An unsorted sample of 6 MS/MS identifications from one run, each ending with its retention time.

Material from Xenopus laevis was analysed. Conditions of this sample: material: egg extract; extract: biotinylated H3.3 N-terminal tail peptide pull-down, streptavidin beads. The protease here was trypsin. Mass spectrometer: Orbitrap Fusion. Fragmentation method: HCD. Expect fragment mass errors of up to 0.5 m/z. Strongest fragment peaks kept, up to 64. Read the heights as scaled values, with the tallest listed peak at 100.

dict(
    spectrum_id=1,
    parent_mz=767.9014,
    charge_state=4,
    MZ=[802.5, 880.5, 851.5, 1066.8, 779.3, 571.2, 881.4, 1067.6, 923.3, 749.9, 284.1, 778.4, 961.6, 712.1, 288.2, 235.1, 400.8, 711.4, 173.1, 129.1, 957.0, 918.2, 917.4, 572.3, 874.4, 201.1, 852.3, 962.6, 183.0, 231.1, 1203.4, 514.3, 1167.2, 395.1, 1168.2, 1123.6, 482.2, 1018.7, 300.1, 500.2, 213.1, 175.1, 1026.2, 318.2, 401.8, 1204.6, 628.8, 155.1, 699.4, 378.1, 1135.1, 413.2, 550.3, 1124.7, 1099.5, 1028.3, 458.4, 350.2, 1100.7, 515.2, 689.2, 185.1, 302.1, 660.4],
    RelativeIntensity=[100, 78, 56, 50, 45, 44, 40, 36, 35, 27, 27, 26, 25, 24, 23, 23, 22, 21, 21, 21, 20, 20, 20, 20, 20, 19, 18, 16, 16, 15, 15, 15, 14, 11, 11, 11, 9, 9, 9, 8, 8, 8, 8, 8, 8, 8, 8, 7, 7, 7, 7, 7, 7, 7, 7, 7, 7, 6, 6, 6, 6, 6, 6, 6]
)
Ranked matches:
#1 EATESFASNPIHYRPVAVALDTKGPEIR | near certain, 99%
Peak labels: 173.1 = a2; 175.1 = y1; 183.0 = b2-H2O; 201.1 = b2; 284.1 = b3-H2O; 288.2 = y2; 302.1 = b3; 350.2 = y6++; 400.8 = y7++; 413.2 = b4-H2O; 458.4 = y8++; 500.2 = b5-H2O; 514.3 = y4; 515.2 = y4 13C; 550.3 = y10++; 571.2 = y5; 572.3 = y5 13C; 699.4 = y6; 711.4 = y19+++; 778.4 = y21+++; 802.5 = b14++; 880.5 = y24+++; 923.3 = y25+++; 957.0 = y26+++; 961.6 = y17++; 1066.8 = y19++; 1099.5 = y10; 1123.6 = y20++; 1135.1 = b21++; 1167.2 = y21++
RT (min): 55.6

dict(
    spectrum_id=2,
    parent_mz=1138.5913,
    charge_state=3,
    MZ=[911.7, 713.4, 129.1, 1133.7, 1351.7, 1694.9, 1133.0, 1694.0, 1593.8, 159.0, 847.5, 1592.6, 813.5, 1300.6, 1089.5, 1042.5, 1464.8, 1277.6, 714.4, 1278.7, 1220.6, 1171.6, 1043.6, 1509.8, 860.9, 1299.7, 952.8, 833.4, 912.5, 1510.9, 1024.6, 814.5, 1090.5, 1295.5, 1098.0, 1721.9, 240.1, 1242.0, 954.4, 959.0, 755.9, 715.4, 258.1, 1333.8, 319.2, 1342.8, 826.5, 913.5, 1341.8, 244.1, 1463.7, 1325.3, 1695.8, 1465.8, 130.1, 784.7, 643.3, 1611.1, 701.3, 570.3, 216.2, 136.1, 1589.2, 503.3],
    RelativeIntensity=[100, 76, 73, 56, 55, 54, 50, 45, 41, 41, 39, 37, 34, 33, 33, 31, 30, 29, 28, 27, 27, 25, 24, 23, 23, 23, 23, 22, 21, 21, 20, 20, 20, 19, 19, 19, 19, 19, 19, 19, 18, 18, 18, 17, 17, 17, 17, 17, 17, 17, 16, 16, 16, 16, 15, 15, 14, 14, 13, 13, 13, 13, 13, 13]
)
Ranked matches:
#1 RELLMGIFEMGWEKPSPIQEESIPIALSGR | near certain, 99%
Peak labels: 129.1 = a1; 159.0 = imm(W); 258.1 = a2; 319.2 = y3; 503.3 = y5; 643.3 = b5; 713.4 = y7; 714.4 = y7 13C; 755.9 = y14++; 813.5 = b7; 814.5 = b7 13C; 826.5 = y8; 847.5 = y16++; 860.9 = b14++; 911.7 = y17++; 952.8 = b16++; 1024.6 = y10-H2O; 1042.5 = y10; 1043.6 = y10 13C; 1089.5 = b9; 1090.5 = b9 13C; 1098.0 = y20++; 1171.6 = y11; 1220.6 = b10; 1242.0 = b21-H2O++; 1277.6 = b11; 1278.7 = b11 13C; 1299.7 = y12; 1463.7 = b12; 1509.8 = y14; 1510.9 = y14 13C; 1592.6 = b13; 1593.8 = b13 13C; 1694.0 = y16; 1694.9 = y16 13C
RT (min): 101.7

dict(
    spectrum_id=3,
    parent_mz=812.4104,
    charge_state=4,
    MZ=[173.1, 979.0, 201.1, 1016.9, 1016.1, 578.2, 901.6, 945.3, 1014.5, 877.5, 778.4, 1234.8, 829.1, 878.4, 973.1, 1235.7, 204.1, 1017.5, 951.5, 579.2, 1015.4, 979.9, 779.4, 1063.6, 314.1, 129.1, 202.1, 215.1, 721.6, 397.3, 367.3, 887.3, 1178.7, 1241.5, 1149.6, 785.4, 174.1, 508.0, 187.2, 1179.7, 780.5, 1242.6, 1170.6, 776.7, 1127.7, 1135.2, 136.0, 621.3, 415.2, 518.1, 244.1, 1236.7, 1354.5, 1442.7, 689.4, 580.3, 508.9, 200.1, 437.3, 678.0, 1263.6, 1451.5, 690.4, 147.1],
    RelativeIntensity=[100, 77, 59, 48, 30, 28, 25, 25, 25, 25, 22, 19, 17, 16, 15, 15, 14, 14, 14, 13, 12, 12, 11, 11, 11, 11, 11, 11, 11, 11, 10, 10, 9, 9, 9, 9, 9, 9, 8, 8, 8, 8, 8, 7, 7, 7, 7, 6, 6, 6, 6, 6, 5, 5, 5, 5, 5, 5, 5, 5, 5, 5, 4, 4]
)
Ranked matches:
#1 TVITMAADRGAFIDQSQSLNIHVAEPNYGK | near certain, 99%
Peak labels: 129.1 = y1-H2O; 136.0 = imm(Y); 147.1 = y1; 173.1 = a2; 187.2 = y2-NH3; 201.1 = b2; 204.1 = y2; 314.1 = b3; 367.3 = y3; 397.3 = b4-H2O; 415.2 = b4; 578.2 = y5; 579.2 = y5 13C; 621.3 = y11++; 678.0 = y12++; 689.4 = y6-H2O; 721.6 = y13++; 778.4 = y7; 779.4 = y7 13C; 785.4 = b8-H2O or y14++; 829.1 = y15++; 877.5 = y8 or y24+++; 1014.5 = y9; 1015.4 = y9 13C; 1016.1 = y28+++; 1127.7 = y10; 1241.5 = y11; 1242.6 = y11 13C; 1354.5 = y12
RT (min): 67.0

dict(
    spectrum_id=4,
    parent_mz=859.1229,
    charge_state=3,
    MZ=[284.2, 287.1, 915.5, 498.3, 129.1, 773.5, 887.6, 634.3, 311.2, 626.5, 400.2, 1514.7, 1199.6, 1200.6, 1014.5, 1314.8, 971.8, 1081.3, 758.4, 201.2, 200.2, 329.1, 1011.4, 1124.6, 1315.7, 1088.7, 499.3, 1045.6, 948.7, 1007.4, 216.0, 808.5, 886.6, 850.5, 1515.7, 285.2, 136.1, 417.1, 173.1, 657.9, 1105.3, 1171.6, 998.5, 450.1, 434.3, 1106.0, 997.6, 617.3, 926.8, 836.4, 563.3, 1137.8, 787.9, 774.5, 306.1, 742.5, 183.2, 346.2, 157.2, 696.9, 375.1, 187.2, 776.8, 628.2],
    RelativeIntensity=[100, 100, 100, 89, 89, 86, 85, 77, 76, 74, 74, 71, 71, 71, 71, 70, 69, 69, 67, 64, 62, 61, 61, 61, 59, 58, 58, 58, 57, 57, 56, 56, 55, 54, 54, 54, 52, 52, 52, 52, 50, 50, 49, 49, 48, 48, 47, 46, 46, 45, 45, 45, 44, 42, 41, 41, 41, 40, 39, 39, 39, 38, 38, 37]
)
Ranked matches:
#1 LSQAYAISAGVSLDGQQLFQTIHK | near certain, 99%
Peak labels: 129.1 = y1-H2O; 136.1 = imm(Y); 173.1 = a2; 201.2 = b2; 284.2 = y2; 311.2 = b3-H2O; 329.1 = b3; 400.2 = b4; 498.3 = y4; 563.3 = b5; 626.5 = y5; 634.3 = b6; 758.4 = y13++; 773.5 = y6; 774.5 = y6 13C; 836.4 = y15++ or b17-H2O++; 886.6 = y7; 915.5 = y17++; 971.8 = y18++; 1007.4 = y19++; 1014.5 = y8; 1088.7 = y20++; 1199.6 = y10; 1314.8 = y11; 1315.7 = y11 13C; 1514.7 = y13; 1515.7 = y13 13C
RT (min): 80.5

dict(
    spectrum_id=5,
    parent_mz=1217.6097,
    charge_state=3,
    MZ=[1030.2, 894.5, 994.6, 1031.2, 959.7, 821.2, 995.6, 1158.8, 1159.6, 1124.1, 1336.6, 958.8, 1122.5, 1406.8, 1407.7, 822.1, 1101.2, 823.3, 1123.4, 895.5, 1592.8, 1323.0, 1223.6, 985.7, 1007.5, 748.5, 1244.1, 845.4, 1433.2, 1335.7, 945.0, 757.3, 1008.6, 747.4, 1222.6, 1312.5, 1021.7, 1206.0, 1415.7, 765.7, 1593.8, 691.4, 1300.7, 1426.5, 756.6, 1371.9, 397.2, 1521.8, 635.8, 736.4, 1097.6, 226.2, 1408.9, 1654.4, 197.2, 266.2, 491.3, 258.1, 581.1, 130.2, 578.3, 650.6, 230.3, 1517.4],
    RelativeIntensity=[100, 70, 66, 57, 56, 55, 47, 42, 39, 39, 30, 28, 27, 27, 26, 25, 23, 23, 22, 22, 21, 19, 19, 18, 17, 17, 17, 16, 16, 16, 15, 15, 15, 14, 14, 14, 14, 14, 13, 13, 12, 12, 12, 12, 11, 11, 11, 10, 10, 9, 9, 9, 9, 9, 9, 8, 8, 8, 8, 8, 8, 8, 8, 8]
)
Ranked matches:
#1 LVEFLSRHDNSTLQFEAAWALTNIASGTSDQTK | near certain, 99%
Peak labels: 230.3 = y2-H2O; 491.3 = y4; 578.3 = y5; 736.4 = y7; 821.2 = b14++; 845.4 = b7; 894.5 = y9; 895.5 = y9 13C; 958.8 = b16++; 994.6 = b17++; 1007.5 = y10; 1030.2 = b18++; 1097.6 = b9; 1158.8 = b20++; 1222.6 = y12; 1323.0 = b23++; 1335.7 = y13; 1406.8 = y14; 1407.7 = y14 13C; 1592.8 = y15; 1593.8 = y15 13C
RT (min): 96.4

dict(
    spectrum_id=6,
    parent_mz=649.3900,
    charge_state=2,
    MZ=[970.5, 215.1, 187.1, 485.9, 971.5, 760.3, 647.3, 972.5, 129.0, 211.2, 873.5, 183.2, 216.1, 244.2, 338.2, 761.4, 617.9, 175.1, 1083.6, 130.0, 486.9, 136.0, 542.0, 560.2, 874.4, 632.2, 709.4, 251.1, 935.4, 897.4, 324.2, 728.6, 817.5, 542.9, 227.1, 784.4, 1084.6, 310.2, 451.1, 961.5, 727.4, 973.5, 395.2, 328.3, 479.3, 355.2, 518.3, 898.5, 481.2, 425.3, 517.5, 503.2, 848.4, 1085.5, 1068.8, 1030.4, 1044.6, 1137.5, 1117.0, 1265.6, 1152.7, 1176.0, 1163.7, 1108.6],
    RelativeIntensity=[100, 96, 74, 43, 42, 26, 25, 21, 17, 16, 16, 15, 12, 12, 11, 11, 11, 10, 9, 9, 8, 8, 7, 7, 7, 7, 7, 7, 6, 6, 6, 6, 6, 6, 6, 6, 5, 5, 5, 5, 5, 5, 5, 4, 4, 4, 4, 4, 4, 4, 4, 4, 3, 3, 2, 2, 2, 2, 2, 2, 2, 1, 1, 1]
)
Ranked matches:
#1 TIIPLISQSTPK | near certain, 99%
Peak labels: 129.0 = y1-H2O; 187.1 = a2; 215.1 = b2; 227.1 = y2-NH3; 244.2 = y2; 310.2 = b3-H2O; 324.2 = y6++; 328.3 = b3; 425.3 = b4; 485.9 = y9++; 560.2 = y5; 647.3 = y6; 760.3 = y7; 761.4 = y7 13C; 873.5 = y8; 874.4 = y8 13C; 970.5 = y9; 971.5 = y9 13C; 1083.6 = y10; 1084.6 = y10 13C
RT (min): 59.5